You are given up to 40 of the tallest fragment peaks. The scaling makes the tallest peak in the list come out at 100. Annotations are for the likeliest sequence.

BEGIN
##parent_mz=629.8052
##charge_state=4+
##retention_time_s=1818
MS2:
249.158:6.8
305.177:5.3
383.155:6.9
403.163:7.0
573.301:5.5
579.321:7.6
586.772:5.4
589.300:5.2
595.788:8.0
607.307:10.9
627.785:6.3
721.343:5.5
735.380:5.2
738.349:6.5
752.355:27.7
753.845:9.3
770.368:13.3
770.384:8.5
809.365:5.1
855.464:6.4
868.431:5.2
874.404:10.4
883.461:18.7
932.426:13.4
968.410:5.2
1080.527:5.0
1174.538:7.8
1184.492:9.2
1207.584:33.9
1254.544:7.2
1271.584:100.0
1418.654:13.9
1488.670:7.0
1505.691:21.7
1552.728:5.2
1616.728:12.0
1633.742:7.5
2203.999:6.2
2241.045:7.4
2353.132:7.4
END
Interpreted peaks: 249.158 a2, 305.177 y3, 573.301 y6-CH4SO, 589.300 b5-H2O, 607.307 b5, 627.785 y12-NH3^2, 738.349 y7, 752.355 b6-H2O, 770.368 b6, 855.464 a7, 868.431 y9-CH4SO, 883.461 b7, 932.426 y9, 1080.527 b9-H2O, 1174.538 y11, 1207.584 y12-CH4SO, 1254.544 y12-NH3, 1271.584 y12, 1418.654 y13, 1488.670 y14-NH3, 1505.691 y14, 1616.728 y15-NH3, 1633.742 y15, 2353.132 y21
Sequences that fit:
* YIDKSYIQSFPNQGHTM[Oxidation]NASAK - 99%
Modified residues: oxidation on M17 | Monoisotopic mass: 2515.1802 Da | Mass error: +4.6 ppm | Explained intensity: 76% | From protein: Alpha/beta hydrolase (D1632_03905, A0A3M7LG72)

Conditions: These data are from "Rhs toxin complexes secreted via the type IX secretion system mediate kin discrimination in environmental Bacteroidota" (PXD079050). organism=Chryseobacterium nematophagum. Sample conditions: material: culture supernatant (secreted proteins); genotype: wild type; time: overnight culture; extract: TCA precipitation. The digesting enzyme was trypsin. Instrument = timsTOF HT.